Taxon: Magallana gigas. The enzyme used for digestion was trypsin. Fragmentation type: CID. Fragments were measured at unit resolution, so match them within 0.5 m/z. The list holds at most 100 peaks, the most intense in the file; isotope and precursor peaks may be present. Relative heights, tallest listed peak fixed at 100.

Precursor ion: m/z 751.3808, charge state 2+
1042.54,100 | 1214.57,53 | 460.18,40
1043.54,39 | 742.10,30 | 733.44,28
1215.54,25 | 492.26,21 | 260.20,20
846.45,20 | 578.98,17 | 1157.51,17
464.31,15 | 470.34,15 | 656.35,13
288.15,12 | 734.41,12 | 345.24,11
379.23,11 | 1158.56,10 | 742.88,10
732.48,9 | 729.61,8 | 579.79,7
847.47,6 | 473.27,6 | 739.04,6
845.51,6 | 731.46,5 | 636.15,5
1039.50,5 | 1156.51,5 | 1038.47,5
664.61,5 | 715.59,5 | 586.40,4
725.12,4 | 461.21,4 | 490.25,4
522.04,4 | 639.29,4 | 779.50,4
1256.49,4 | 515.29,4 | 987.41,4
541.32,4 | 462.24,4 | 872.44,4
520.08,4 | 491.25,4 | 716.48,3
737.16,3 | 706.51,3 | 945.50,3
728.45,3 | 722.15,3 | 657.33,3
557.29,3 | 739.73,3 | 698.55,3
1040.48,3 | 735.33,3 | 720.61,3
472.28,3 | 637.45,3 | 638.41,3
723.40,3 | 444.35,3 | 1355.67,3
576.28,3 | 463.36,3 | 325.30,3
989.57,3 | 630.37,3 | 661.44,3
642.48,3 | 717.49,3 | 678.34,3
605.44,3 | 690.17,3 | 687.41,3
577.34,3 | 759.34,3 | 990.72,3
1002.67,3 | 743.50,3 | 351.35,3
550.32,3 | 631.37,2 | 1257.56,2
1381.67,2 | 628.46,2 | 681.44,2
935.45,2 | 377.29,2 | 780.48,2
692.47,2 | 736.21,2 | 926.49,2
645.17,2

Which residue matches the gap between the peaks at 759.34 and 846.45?
Here the gap is 87.11, a match for serine (S) with its residue mass of 87.03.

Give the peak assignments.
y4 at 444.35; y5 at 515.29; y6 at 630.37; y7 at 759.34; y8 at 846.45; y9 at 945.50; y10 at 1042.54; y12 at 1214.57; b2 at 288.15; b4 at 460.18; b5 at 557.29; b6 at 656.35; b8 at 872.44; b9 at 987.41; b12 at 1256.49; b13 at 1355.67; y9-H2O^2+ at 464.31; a2 at 260.20; y3 or b3 at 345.24; b11 or y11 at 1157.51; prec-H2O^2+ at 742.10; b4 isotope at 461.21; b6 isotope at 657.33; y8 isotope at 847.47; y10 isotope at 1043.54; y12 isotope at 1215.54; b12 isotope at 1257.56

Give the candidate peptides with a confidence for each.
C(+71.04)IGDPVSEDAVVVK (high)

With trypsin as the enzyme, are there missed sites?
Count: 0.

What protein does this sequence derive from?
fatty acid amide hydrolase (A0A8W8MS98), residues 165 to 178 (shared; other genes: 1).